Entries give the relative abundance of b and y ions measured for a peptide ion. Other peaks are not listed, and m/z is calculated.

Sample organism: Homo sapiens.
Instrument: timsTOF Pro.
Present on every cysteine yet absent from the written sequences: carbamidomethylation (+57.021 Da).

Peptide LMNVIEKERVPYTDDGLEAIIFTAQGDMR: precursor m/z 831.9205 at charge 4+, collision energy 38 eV
306.159|97 [y2]; 421.186|80 [y3]; 458.243|36 [b4]; 478.208|74 [y4]; 519.755|62 [y9^2+];
571.327|43 [b5]; 606.266|64 [y5]; 606.842|100 [b10^2+]; 677.304|41 [y6]; 700.370|50 [b6];
736.900|68 [b12^2+]; 778.351|53 [y7]; 828.465|31 [b7]; 925.420|91 [y8]; 930.962|45 [b16^2+];
987.504|34 [b17^2+]; 1038.504|28 [y9]; 1052.025|28 [b18^2+]; 1087.544|34 [b19^2+]; 1144.086|42 [b20^2+];
1184.584|47 [y21^2+]; 1200.628|15 [b21^2+]; 1222.625|49 [y11]

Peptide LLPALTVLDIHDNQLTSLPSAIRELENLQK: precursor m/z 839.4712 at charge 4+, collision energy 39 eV
607.349|55 [y10^2+]; 699.391|85 [y12^2+]; 755.933|98 [y13^2+]; 772.428|51 [b14^2+]; 849.973|74 [y15^2+];
1027.566|59 [y18^2+]; 1085.079|100 [y19^2+]; 1210.151|27 [y21^2+]; 1267.664|58 [y22^2+]; 1324.206|75 [y23^2+]

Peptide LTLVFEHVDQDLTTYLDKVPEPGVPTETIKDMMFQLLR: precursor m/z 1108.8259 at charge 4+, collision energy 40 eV
427.292|38 [b4]; 840.461|74 [b7]; 861.950|83 [y14^2+]; 988.521|83 [y17^2+]; 1002.502|100 [b17^2+];
1101.568|45 [y19^2+]; 1116.083|65 [b19^2+]; 1182.615|56 [b10]

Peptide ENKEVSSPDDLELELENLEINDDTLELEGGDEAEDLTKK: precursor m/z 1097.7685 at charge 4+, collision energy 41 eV
467.248|74 [y8^2+]; 581.783|100 [y11^2+]; 600.299|33 [b5]; 646.304|6 [y12^2+]; 728.844|68 [b13^2+];
774.363|62 [b7]; 793.365|53 [b14^2+]; 849.907|94 [b15^2+]; 914.428|89 [b16^2+]; 986.443|13 [b9];
989.460|46 [y18^2+]; 1027.992|67 [b18^2+]; 1046.482|67 [y19^2+]; 1092.513|40 [b19^2+]; 1101.469|13 [b10];
1167.545|88 [y21^2+]; 1214.554|20 [b11]; 1224.087|51 [y22^2+]; 1281.109|48 [y23^2+]; 1345.630|56 [y24^2+];
1402.172|6 [y25^2+]; 1404.685|69 [y13]

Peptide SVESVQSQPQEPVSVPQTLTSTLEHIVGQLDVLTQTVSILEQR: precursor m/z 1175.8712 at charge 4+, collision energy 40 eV
303.178|57 [y2]; 432.220|45 [y3]; 502.251|100 [b5]; 545.304|41 [y4]; 587.825|44 [y10^2+];
630.309|83 [b6]; 644.367|47 [y11^2+]; 658.388|66 [y5]; 717.341|16 [b7]; 745.420|39 [y6];
844.489|39 [y7]; 845.400|39 [b8]; 945.536|30 [y8]; 1070.511|26 [b10]; 1073.595|47 [y9];
1174.643|30 [y10]; 1287.727|32 [y11]; 1401.711|59 [b26^2+]

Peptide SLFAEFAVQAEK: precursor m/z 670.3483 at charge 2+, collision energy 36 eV
348.192|72 [b3]; 475.251|29 [y4]; 548.271|31 [b5]; 574.320|68 [y5]; 645.357|100 [y6];
766.377|18 [b7]; 792.425|7 [y7]; 921.468|40 [y8]; 992.505|53 [y9]; 993.504|53 [b9];
1139.573|47 [y10]

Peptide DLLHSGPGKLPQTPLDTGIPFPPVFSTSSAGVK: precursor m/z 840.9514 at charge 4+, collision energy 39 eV
479.261|62 [b4]; 588.817|100 [y12^2+]; 777.936|47 [b15^2+]; 883.452|31 [y9]; 905.484|66 [b9];
914.484|57 [b18^2+]; 971.026|54 [b19^2+]; 1079.573|37 [y11]; 1093.086|17 [b21^2+]; 1176.626|25 [y12]

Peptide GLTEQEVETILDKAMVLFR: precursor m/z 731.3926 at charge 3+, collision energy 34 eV
435.271|94 [y3]; 490.273|67 [y8^2+]; 534.340|53 [y4]; 546.815|77 [y9^2+]; 653.881|73 [y11^2+];
665.380|51 [y5]; 718.403|67 [y12^2+]; 736.417|61 [y6]; 757.373|60 [b7]; 767.937|80 [y13^2+];
832.458|84 [y14^2+]; 864.512|7 [y7]; 896.487|15 [y15^2+]; 961.009|97 [y16^2+]; 1011.532|100 [y17^2+];
1092.623|22 [y9]; 1534.866|33 [y13]